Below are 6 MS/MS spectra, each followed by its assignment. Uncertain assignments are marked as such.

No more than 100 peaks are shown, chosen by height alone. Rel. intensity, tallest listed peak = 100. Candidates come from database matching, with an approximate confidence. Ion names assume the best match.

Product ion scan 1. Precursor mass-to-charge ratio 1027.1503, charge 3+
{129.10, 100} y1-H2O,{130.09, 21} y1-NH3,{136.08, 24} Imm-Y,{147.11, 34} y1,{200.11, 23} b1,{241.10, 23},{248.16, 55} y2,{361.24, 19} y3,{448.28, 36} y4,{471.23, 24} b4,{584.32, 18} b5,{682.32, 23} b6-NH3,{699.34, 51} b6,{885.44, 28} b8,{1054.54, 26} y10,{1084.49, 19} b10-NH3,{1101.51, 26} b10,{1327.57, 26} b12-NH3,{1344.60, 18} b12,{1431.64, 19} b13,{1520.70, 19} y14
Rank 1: [+43.0058]-RDGVLDSVTDQDSKDSTYSMSSTLSLTK
Match confidence: 0.85
Error: -0.3 ppm; Explained intensity: 96%; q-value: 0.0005; Measured neutral mass: 3078.429 Da

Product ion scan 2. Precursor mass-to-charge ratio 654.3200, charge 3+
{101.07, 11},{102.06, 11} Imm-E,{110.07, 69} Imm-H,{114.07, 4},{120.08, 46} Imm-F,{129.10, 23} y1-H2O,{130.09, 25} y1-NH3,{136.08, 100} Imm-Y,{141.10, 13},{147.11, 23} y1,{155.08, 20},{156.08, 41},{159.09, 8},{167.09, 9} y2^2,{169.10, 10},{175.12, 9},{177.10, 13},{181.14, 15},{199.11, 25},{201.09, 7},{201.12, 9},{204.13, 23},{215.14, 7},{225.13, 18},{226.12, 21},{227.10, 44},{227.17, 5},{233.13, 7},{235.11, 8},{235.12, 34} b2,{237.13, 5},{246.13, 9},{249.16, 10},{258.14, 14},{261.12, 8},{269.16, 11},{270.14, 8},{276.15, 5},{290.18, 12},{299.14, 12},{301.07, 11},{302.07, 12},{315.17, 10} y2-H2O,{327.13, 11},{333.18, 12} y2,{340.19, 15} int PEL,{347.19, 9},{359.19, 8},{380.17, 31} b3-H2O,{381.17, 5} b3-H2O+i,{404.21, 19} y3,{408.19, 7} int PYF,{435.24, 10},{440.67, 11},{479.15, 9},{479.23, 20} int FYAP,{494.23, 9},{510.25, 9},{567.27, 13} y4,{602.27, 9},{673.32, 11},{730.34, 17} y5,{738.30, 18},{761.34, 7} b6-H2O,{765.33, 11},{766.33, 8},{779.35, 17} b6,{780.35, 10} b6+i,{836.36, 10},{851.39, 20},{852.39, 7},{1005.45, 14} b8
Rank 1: HPYFYAPELLYYAE[+57.0215]K
Match confidence: 0.70
Measured neutral mass: 1959.938 Da

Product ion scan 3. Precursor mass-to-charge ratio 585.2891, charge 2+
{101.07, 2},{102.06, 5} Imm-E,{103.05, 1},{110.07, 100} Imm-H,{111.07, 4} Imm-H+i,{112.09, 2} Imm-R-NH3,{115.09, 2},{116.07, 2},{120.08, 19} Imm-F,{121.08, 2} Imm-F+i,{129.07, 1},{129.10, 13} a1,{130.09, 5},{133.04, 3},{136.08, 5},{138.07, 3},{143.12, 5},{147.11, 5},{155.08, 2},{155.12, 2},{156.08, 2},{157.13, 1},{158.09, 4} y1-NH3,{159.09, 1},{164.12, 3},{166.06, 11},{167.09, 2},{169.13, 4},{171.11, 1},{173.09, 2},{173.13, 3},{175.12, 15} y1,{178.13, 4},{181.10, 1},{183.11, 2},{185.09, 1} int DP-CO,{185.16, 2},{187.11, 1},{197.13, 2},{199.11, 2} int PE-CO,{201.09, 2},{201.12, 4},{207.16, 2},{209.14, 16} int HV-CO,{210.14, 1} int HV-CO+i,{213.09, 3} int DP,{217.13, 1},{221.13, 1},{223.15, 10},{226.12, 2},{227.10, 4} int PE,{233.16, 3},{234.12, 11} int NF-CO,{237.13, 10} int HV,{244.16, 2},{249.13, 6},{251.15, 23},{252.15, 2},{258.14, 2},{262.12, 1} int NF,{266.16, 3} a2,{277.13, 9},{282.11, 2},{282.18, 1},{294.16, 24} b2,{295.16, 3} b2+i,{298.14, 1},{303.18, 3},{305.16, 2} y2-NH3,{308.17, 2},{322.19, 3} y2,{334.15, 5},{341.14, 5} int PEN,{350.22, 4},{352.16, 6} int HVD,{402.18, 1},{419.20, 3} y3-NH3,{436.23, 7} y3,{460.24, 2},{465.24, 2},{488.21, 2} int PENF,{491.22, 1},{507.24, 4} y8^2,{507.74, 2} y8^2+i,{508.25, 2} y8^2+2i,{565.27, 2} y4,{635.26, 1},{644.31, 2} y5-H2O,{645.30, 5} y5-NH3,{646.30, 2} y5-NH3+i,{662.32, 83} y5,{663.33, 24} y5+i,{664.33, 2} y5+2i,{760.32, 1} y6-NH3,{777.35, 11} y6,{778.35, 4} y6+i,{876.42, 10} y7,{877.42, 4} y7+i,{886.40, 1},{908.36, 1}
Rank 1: [+43.0058]-LHVDPENFR
Match confidence: 0.90
Error: +1.0 ppm; Explained intensity: 70%; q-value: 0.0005; Measured neutral mass: 1168.564 Da

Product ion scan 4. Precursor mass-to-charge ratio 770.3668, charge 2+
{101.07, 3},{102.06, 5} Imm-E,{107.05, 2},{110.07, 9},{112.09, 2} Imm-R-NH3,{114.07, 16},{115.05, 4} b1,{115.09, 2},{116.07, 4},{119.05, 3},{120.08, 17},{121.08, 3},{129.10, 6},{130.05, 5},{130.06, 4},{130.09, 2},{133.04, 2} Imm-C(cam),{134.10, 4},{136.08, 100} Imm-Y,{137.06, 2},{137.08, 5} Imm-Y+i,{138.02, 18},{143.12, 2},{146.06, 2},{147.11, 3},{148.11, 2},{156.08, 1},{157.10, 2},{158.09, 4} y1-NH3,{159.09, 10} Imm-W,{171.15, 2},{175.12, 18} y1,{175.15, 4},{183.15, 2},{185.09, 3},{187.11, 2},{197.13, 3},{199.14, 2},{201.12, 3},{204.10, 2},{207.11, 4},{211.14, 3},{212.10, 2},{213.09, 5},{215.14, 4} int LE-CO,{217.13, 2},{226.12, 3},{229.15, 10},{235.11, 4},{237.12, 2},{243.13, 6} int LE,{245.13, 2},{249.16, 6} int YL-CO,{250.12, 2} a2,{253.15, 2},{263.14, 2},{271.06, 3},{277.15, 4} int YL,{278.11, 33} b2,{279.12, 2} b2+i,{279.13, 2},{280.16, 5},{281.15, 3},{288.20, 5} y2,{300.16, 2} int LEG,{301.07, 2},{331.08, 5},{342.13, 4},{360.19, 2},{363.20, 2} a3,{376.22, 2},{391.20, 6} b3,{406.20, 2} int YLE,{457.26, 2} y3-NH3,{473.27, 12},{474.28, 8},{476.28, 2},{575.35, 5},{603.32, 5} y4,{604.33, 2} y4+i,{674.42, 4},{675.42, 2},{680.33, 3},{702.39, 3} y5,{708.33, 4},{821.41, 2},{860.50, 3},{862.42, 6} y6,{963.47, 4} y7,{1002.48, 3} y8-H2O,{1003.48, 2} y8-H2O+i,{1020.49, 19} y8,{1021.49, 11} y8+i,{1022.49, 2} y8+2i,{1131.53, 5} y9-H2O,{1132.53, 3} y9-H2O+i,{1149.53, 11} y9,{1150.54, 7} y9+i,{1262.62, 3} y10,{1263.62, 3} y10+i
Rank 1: [+43.0058]-AYLEGTC[+57.0215]VEWLR
Match confidence: 0.85
Error: +0.2 ppm; Explained intensity: 56%; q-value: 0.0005; Measured neutral mass: 1538.719 Da

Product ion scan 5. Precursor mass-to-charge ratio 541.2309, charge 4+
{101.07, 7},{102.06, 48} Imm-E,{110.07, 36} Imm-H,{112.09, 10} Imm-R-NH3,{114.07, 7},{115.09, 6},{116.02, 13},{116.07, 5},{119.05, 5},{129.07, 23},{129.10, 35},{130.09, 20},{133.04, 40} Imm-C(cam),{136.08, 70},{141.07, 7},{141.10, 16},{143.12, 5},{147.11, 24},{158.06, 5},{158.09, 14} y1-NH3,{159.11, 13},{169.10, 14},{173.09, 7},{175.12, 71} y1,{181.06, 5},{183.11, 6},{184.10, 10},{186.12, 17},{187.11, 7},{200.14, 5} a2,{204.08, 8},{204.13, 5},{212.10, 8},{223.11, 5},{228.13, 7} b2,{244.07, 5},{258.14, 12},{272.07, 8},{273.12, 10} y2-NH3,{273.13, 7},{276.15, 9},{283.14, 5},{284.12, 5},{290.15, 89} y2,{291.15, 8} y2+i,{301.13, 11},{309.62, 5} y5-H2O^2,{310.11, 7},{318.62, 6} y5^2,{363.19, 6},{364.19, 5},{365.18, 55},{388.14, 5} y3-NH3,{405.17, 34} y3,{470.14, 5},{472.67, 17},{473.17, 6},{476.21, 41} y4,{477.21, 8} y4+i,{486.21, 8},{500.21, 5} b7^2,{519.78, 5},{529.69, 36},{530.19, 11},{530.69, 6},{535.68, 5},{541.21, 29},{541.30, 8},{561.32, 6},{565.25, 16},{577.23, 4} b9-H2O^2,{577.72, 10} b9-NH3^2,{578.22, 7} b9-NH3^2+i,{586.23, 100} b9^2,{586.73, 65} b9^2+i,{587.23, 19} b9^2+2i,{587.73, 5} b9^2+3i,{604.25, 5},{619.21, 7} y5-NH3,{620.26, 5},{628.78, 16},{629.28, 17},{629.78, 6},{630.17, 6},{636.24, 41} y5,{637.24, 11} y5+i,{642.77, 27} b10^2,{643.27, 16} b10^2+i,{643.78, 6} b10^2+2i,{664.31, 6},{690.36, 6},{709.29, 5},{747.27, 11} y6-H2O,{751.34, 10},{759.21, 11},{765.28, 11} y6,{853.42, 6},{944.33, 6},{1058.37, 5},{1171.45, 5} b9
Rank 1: INKEC[+57.0215]C[+57.0215]H[+57.0215]GDLLEC[+57.0215]ADDR
Match confidence: 0.35
Could also be: INKEC[+57.0215]C[+57.0215]HGD[+57.0215]LLEC[+57.0215]ADDR (confidence 0.10); INKE[+57.0215]C[+57.0215]C[+57.0215]HGDLLEC[+57.0215]ADDR (confidence 0.10); INK[+57.0215]EC[+57.0215]C[+57.0215]HGDLLEC[+57.0215]ADDR (confidence 0.10)
Measured neutral mass: 2160.894 Da

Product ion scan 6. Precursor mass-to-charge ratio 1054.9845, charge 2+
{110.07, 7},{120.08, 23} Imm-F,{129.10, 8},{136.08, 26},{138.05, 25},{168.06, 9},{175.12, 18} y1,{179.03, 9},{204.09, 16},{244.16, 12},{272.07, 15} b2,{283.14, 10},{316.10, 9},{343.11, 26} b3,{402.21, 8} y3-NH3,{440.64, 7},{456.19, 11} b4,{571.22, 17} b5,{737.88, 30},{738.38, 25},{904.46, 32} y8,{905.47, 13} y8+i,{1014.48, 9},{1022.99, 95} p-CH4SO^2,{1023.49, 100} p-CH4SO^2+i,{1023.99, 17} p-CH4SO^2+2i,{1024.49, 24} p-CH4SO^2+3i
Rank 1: C[+57.0215]Q[-17.0265]ALDMM[+15.9949]ISRPPGFSPFR
Match confidence: 0.20
Could also be: C[+57.0215]Q[-17.0265]ALDM[+15.9949]MISRPPGFSPFR (confidence 0.20)
Measured neutral mass: 2107.954 Da

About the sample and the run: Biological source: Rattus norvegicus. Proteins were proteolysed with trypsin.